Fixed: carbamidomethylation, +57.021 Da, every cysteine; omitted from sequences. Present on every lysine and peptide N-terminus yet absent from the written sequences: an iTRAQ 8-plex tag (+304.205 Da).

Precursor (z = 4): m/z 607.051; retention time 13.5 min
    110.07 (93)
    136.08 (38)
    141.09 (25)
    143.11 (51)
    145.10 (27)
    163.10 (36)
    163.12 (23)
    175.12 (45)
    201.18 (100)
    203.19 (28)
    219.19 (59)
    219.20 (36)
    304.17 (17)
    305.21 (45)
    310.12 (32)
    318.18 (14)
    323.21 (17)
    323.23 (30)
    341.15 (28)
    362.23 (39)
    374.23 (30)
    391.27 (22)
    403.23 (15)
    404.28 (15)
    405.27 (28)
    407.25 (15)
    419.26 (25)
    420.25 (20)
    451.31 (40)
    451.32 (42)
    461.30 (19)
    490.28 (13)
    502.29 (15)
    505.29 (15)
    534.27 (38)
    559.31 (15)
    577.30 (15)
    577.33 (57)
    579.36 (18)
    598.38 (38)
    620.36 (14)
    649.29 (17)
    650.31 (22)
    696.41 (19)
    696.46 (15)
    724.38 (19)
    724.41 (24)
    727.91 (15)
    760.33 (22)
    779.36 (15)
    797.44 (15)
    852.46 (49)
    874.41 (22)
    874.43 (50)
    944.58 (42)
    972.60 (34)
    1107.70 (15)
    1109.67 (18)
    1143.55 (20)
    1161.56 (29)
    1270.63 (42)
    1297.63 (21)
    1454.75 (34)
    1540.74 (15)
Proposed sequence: GGTGFAGHGDHLEATDFK - near certain, 99%
PTMs: only the fixed ones | Monoisotopic mass: 2424.2283 Da | Intensity explained: 21% | Bonds covered: 9 of 17 | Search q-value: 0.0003 | Order not shown by the fragments: T3-G4, A6-G7, H8-D10, H11-E13, A14-D16
Assigned peaks:
    110.07 (93) = unassigned
    136.08 (38) = unassigned
    141.09 (25) = unassigned
    143.11 (51) = unassigned
    145.10 (27) = unassigned
    163.10 (36) = unassigned
    163.12 (23) = unassigned
    175.12 (45) = unassigned
    201.18 (100) = unassigned
    203.19 (28) = unassigned
    219.19 (59) = unassigned
    219.20 (36) = unassigned
    304.17 (17) = unassigned
    305.21 (45) = unassigned
    310.12 (32) = unassigned
    318.18 (14) = unassigned
    323.21 (17) = unassigned
    323.23 (30) = unassigned
    341.15 (28) = unassigned
    362.23 (39) = b1
    374.23 (30) = unassigned
    391.27 (22) = a2
    403.23 (15) = unassigned
    404.28 (15) = unassigned
    405.27 (28) = unassigned
    407.25 (15) = unassigned
    419.26 (25) = b2
    420.25 (20) = unassigned
    451.31 (40) = unassigned
    451.32 (42) = y1
    461.30 (19) = unassigned
    490.28 (13) = unassigned
    502.29 (15) = b3-H2O
    505.29 (15) = unassigned
    534.27 (38) = unassigned
    559.31 (15) = b4-H2O
    577.30 (15) = unassigned
    577.33 (57) = b4
    579.36 (18) = unassigned
    598.38 (38) = y2
    620.36 (14) = unassigned
    649.29 (17) = unassigned
    650.31 (22) = unassigned
    696.41 (19) = unassigned
    696.46 (15) = unassigned
    724.38 (19) = b5
    724.41 (24) = unassigned
    727.91 (15) = unassigned
    760.33 (22) = unassigned
    779.36 (15) = unassigned
    797.44 (15) = y4-NH3
    852.46 (49) = b7
    874.41 (22) = unassigned
    874.43 (50) = unassigned
    944.58 (42) = unassigned
    972.60 (34) = unassigned
    1107.70 (15) = unassigned
    1109.67 (18) = unassigned
    1143.55 (20) = b10-H2O
    1161.56 (29) = b10
    1270.63 (42) = unassigned
    1297.63 (21) = unassigned
    1454.75 (34) = unassigned
    1540.74 (15) = b13

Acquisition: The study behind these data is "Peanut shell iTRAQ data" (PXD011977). Taxon: Arachis hypogaea. The digestion used trypsin. MS instrument: TripleTOF 5600.